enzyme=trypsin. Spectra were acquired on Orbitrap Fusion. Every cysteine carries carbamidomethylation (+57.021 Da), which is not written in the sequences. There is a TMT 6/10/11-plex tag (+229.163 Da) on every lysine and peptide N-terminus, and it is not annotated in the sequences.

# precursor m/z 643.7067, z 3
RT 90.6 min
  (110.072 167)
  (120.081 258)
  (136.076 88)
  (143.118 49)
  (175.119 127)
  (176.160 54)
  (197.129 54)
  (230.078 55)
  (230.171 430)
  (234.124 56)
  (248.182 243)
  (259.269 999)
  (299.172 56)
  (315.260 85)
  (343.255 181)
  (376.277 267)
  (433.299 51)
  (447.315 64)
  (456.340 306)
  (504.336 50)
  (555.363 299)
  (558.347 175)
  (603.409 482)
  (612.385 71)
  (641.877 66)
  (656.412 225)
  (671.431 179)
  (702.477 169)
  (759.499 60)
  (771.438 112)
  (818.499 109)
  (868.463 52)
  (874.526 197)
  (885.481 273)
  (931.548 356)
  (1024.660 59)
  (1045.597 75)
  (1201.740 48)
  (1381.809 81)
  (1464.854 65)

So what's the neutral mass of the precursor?
1928.098 Da, obtained as 3 × (m/z − 1.00728).

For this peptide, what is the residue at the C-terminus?
R, arginine.

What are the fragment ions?
- 175.119: y1
- 555.363: y5
- 656.412: y6
- 771.438: y7
- 885.481: y8
- 343.255: b1
- 456.340: b2
- 603.409: b3
- 702.477: b4
- 759.499: b5
- 874.526: b6
- 931.548: b7
- 868.463: y8-NH3
- 315.260: a1
- 197.129: internal PV
- 230.078: internal ND
- 120.081: imm. F
- 230.171: cleaved tag

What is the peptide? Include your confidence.
LIFVGDGINDTPVLAR
Confidence: 99%